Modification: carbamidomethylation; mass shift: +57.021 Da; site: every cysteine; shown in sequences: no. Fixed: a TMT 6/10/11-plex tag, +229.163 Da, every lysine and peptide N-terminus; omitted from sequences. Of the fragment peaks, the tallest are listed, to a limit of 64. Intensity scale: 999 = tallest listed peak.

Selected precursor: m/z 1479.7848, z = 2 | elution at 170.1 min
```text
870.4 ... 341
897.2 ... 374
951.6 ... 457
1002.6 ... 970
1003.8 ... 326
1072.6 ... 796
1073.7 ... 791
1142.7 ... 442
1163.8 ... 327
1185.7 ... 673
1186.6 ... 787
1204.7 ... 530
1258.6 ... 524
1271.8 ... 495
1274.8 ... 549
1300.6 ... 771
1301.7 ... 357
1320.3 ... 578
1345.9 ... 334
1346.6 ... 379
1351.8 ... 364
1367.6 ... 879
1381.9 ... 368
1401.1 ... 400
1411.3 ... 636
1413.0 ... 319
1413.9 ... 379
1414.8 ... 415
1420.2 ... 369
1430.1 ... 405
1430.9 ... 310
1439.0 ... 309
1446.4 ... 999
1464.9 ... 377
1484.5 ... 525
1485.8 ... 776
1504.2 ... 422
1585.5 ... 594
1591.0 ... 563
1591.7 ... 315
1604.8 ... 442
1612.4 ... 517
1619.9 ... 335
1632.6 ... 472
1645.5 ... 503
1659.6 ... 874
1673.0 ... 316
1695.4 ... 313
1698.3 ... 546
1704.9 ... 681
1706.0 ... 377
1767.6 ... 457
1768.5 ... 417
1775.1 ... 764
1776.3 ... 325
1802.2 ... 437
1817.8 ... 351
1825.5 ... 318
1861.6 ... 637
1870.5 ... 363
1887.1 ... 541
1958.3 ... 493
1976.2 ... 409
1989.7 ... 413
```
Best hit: ATGATQQDANASSLLDIYSFWLK
How sure: 0.90
Could also be: none
Molecular formula: C128[13C]8H210N30[15N]2O41
Calculated monoisotopic mass: 2957.5540 Da
Bonds covered: 6 of 22
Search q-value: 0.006
Source protein: EG331392 protein (Gm5124, B2RQA0)
Location: 37-59
Order not fixed by the main ion series: A1-D8, A9-A11, S12-L14, Y18-K23
Fragment annotation:
```text
870.4 ... 341 (?)
897.2 ... 374 (?)
951.6 ... 457 (?)
1002.6 ... 970 (b8)
1003.8 ... 326 (b8 iso1)
1072.6 ... 796 (y6)
1073.7 ... 791 (?)
1142.7 ... 442 (?)
1163.8 ... 327 (?)
1185.7 ... 673 (y7)
1186.6 ... 787 (?)
1204.7 ... 530 (?)
1258.6 ... 524 (b11)
1271.8 ... 495 (?)
1274.8 ... 549 (?)
1300.6 ... 771 (y8)
1301.7 ... 357 (y8 iso1)
1320.3 ... 578 (?)
1345.9 ... 334 (?)
1346.6 ... 379 (?)
1351.8 ... 364 (?)
1367.6 ... 879 (?)
1381.9 ... 368 (?)
1401.1 ... 400 (?)
1411.3 ... 636 (?)
1413.0 ... 319 (?)
1413.9 ... 379 (y9)
1414.8 ... 415 (?)
1420.2 ... 369 (?)
1430.1 ... 405 (?)
1430.9 ... 310 (?)
1439.0 ... 309 (?)
1446.4 ... 999 (?)
1464.9 ... 377 (?)
1484.5 ... 525 (?)
1485.8 ... 776 (?)
1504.2 ... 422 (?)
1585.5 ... 594 (?)
1591.0 ... 563 (?)
1591.7 ... 315 (?)
1604.8 ... 442 (?)
1612.4 ... 517 (?)
1619.9 ... 335 (?)
1632.6 ... 472 (?)
1645.5 ... 503 (?)
1659.6 ... 874 (?)
1673.0 ... 316 (?)
1695.4 ... 313 (?)
1698.3 ... 546 (?)
1704.9 ... 681 (?)
1706.0 ... 377 (?)
1767.6 ... 457 (?)
1768.5 ... 417 (?)
1775.1 ... 764 (?)
1776.3 ... 325 (?)
1802.2 ... 437 (?)
1817.8 ... 351 (?)
1825.5 ... 318 (?)
1861.6 ... 637 (?)
1870.5 ... 363 (?)
1887.1 ... 541 (b17)
1958.3 ... 493 (?)
1976.2 ... 409 (?)
1989.7 ... 413 (?)
```

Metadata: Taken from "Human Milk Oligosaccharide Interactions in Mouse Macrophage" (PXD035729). Species of origin: Mus musculus. Sample conditions: strain: RAW 264.7; material: macrophage cells; extract: streptavidin enrichment of probe-crosslinked proteins. The protein sample was treated with trypsin for digestion. The method of fragmentation was CID. Expect fragment mass errors of up to 0.5 m/z.